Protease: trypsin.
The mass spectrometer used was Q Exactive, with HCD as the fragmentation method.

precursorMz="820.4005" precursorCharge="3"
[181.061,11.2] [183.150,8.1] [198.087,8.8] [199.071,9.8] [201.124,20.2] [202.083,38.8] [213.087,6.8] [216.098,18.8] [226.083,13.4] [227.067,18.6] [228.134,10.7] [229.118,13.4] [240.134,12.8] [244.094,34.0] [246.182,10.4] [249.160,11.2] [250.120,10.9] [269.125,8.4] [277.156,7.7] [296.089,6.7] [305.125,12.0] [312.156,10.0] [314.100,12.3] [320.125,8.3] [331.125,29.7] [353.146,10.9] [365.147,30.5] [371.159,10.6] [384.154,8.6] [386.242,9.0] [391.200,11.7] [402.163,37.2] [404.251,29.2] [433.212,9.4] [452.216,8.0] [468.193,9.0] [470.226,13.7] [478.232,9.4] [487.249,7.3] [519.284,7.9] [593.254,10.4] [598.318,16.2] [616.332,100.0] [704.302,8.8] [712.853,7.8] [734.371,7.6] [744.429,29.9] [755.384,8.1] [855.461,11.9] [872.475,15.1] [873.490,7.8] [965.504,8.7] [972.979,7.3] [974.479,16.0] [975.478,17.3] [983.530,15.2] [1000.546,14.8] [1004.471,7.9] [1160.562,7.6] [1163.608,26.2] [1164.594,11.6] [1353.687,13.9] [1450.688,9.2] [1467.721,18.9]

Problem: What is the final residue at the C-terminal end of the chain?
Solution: The residue is lysine (K).

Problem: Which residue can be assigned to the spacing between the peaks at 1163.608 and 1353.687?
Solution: The step is 190.079; tryptophan (W) with oxidation to kynurenine has residue mass 190.074 and matches it.

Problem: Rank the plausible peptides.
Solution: ASQDISNYLNW[Trp->Kynurenin]YQQKPDGTVK - probable

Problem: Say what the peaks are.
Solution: {"198.087": "internal SQ-H2O", "201.124": "internal IS", "202.083": "internal SN", "213.087": "internal PD", "216.098": "internal SQ", "228.134": "internal LN", "229.118": "internal DI", "244.094": "internal QD", "246.182": "y(2)", "249.160": "internal YL-CO", "269.125": "b(3)-H2O", "277.156": "internal YL", "305.125": "internal NW[Trp->Kynurenin]", "331.125": "internal SQD", "365.147": "internal SNY", "371.159": "internal PDGT", "384.154": "b(4)-H2O", "386.242": "y(4)-H2O", "391.200": "internal NYL", "402.163": "b(4)", "404.251": "y(4)", "468.193": "internal NW[Trp->Kynurenin]Y", "470.226": "internal PDGTV", "478.232": "internal ISNY", "519.284": "y(5)", "598.318": "y(6)-H2O", "616.332": "y(6)", "734.371": "y(12)²⁺", "744.429": "y(7)", "855.461": "y(8)-NH3", "972.979": "y(16)²⁺", "983.530": "y(9)-NH3", "1000.546": "y(9)", "1163.608": "y(10)", "1353.687": "y(11)", "1450.688": "y(12)-NH3", "1467.721": "y(12)"}

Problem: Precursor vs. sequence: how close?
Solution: The error is +1.3 ppm, given a calculated m/z of 820.3994.

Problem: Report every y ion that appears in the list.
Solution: y2, y4, y5, y6, y7, y9, y10, y11, y12 and y16.

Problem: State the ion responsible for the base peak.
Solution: What appears at m/z 616.332 is y(6), namely the last 6 residues (PDGTVK), charge 1+.

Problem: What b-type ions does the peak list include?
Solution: b4.